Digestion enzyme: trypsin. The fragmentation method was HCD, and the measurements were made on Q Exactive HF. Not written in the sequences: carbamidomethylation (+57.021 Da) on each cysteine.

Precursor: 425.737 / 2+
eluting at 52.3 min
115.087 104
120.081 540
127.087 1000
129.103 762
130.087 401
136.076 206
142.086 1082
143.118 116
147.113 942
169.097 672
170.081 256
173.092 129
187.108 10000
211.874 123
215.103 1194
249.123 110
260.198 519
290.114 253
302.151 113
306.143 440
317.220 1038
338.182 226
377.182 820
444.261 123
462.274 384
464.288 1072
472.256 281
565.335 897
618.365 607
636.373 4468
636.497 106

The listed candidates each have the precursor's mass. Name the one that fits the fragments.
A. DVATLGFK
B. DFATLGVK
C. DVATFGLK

C, namely DVATFGLK. Compare the matched b and y ions: 5 for A, 1 for B and 7 for C.

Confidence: very strong
Labelled peaks:
120.081 immonium F
129.103 y1-H2O
130.087 y1-NH3
147.113 y1
173.092 int. AT
187.108 a2
215.103 b2
249.123 int. TF
260.198 y2
306.143 int. TFG
317.220 y3
377.182 int. ATFG
464.288 y4
565.335 y5
618.365 y6-H2O
636.373 y6